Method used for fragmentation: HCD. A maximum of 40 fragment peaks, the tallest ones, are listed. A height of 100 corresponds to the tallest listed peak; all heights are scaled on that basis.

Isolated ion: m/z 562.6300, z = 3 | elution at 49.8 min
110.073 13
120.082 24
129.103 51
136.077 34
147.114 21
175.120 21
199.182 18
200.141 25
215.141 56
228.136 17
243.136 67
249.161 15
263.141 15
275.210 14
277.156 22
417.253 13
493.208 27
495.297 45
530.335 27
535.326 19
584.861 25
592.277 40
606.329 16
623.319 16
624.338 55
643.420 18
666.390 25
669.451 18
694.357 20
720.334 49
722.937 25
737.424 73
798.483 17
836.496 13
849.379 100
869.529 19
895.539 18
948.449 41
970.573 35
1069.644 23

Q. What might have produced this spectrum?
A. {"ELNHVQEVLEGYKK": "90%"}

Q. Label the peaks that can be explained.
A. {"y6": 737.424, "b2": 243.136, "a2": 215.141, "y5": 624.338, "y1-H2O": 129.103, "y4": 495.297, "immonium Y": 136.077, "y1": 147.114, "y5-H2O": 606.329, "y2": 275.210, "y7": 836.496, "immonium H": 110.073}

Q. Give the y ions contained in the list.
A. y1, y2, y4, y5, y6 and y7.

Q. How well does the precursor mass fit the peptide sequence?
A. The mass error is -6.1 ppm, as the calculated m/z is 562.6334.

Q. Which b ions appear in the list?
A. b2.

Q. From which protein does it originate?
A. Keratin, type II cuticular Hb3 (KRT83, P78385), residues 184 to 197; number of other genes with the same peptide: 4.